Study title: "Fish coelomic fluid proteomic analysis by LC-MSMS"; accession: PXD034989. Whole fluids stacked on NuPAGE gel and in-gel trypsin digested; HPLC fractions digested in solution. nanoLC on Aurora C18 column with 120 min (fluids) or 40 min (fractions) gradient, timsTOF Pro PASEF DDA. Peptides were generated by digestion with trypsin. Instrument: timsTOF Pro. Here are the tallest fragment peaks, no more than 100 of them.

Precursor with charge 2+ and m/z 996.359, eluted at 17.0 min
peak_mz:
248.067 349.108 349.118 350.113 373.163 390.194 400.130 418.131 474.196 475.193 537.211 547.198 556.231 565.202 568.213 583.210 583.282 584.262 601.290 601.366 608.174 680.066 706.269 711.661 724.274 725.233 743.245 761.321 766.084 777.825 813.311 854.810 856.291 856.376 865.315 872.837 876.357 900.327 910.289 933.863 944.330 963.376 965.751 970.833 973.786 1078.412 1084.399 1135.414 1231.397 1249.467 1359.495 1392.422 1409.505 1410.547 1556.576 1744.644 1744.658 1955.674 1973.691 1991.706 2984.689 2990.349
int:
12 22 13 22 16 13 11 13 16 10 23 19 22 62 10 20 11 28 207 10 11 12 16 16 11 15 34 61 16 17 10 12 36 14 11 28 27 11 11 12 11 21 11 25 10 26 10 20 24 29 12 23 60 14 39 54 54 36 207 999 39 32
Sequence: SC[Carbamidomethyl]TSFC[Carbamidomethyl]NGDSDC[Carbamidomethyl]PNNEK 0.99
Mods: carbamidomethylation on C2, carbamidomethylation on C6 and carbamidomethylation on C12 | Molecular formula: C75H114N24O34S3 | Calculated monoisotopic mass: 1990.7091 Da | Share of listed intensity explained: 69% | Cleavages seen: 12 of 16 | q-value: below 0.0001 | Source protein: GPI-anchored CFEM domain protein A-like isoform X1 (LOC113065091, A0A6P6M5P6) | Observed mass: 1990.703 Da
Interpreted peaks: 1991.706 [precursor], 601.290 [y5], 565.202 [b5-H2O], 761.321 [y6], 1409.505 [y12], 1744.658 [y15], 1556.576 [y13], 743.245 [b6], 1249.467 [y11], 584.262 [y5-NH3], 872.837 [y15++], 876.357 [y7], 1078.412 [y9], 1231.397 [b11], 963.376 [y8], 1135.414 [y10], 583.210 [b5], 373.163 [y3-NH3], 725.233 [b6-H2O], 418.131 [b4-H2O], 349.118 [b3], 390.194 [y3], 248.067 [b2], 944.330 [y16-NH3++], 583.282 [y5-H2O], 568.213 [y10++], 813.311 [y14-H2O++]